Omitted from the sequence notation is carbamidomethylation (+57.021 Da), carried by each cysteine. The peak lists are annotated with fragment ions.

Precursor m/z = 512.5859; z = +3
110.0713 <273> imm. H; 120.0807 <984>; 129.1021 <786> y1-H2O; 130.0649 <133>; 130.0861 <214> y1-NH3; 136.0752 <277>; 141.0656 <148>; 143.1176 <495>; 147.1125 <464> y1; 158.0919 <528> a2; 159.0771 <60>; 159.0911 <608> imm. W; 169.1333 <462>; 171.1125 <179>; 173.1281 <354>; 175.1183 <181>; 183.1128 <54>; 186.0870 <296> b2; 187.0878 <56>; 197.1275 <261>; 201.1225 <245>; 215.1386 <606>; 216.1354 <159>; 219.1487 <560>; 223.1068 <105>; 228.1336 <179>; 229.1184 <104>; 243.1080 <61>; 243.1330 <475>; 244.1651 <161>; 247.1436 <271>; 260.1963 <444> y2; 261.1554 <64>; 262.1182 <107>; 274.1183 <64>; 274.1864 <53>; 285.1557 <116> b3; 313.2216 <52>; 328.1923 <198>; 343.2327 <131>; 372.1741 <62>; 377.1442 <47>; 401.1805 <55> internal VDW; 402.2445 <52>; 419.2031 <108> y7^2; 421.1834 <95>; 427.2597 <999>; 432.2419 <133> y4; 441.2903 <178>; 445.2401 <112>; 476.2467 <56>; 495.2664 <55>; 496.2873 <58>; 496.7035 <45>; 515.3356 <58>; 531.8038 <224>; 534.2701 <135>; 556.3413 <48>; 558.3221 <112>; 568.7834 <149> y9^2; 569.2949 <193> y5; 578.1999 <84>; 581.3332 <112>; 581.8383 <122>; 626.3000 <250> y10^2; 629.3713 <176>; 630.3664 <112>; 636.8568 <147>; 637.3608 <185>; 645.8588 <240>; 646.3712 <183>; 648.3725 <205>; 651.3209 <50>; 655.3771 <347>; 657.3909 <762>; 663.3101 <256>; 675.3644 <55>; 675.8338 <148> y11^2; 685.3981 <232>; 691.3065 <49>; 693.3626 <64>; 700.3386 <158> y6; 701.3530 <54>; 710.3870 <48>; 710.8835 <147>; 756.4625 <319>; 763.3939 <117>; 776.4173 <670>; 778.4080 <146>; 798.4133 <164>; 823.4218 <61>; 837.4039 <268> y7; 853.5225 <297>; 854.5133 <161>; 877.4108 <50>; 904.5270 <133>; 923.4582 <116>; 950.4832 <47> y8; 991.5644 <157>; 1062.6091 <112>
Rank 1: NAVDWIHMHGDLK
P(correct): 99%
Also possible: none
PTMs: none
Calculated monoisotopic mass: 1534.7351 Da
Precursor mass error: +0.5 ppm
Share of listed intensity explained: 25%
Cleavages seen: 10 of 12
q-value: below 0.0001
Protein: Cytosolic purine 5'-nucleotidase (100121482, A0A7M7M201)
Protein positions: 270-282
Neutral mass: 1534.736 Da
Order taken from the database: N1-A2, G10-D11
Likely also present: LEEVASKFNLQVR [z=3] - y1 = 175.1183 | b2 = 243.1330 | y2 = 274.1864 | b3 = 372.1741 | y3 = 402.2445 | y5 = 629.3713 | y8 = 991.5644 | y9 = 1062.6091

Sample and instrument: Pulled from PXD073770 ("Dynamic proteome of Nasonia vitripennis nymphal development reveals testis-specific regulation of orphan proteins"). The biological source of the sample is Nasonia vitripennis. Proteolysis: trypsin. Instrument used: Q Exactive HF.